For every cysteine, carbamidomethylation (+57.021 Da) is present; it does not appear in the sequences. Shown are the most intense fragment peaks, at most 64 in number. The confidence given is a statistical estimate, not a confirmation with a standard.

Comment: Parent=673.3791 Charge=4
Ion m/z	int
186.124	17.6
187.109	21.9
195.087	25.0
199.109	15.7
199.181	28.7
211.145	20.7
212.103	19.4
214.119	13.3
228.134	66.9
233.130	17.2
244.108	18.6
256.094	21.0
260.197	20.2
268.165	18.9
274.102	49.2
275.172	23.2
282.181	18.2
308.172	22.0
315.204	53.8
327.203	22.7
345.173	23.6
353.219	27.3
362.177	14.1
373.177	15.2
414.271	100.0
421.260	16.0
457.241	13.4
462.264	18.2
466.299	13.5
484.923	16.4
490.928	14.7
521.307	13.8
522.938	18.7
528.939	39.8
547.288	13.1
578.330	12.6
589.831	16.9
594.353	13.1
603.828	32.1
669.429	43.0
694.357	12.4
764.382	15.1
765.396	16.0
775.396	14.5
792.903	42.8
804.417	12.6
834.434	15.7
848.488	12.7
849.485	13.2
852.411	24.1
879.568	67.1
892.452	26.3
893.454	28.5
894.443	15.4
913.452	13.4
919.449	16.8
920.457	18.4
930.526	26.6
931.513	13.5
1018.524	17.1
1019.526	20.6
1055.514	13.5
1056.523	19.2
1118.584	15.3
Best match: HGLIVNAGHGLHYTNVQPIAALPGIK - high
Precursor error: +2.1 ppm | Bond coverage: 11 of 25 | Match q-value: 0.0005 | Protein: Pyridoxine 5'-phosphate synthase (pdxJ, Q1LKN4) | Protein's organism: Cupriavidus metallidurans | Precursor neutral mass: 2689.487 Da | Residues the ladder does not order: H1-G2, V5-H12, V16-Q17, P18-I19, A20-L22, P23-G24, I25-K26
Marked peaks:
414.271  y4
879.568  y9
669.429  y7
792.903  b15 2+
528.939  b15 3+
603.828  b12 2+
353.219  int PIAA
195.087  b2
327.203  int IVN
308.172  b3
260.197  y2
268.165  int LPG
282.181  int PIA
421.260  b4
490.928  b14 3+
466.299  int PIAAL
457.241  b13 3+
Apparently also in the isolation window: ASDVPTYVQYGAADFGVAGK [z=3] - b3 274.102, y3 275.172, y6 578.330, y10 892.452, y11 1055.514

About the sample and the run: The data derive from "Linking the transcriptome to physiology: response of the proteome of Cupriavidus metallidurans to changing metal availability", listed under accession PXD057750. Sample: Cupriavidus metallidurans CH34. Experimental condition: medium: Tris-buffered mineral salt medium with sodium gluconate. The enzyme used for digestion was trypsin. Fragmentation: HCD; instrument: Orbitrap Exploris 480.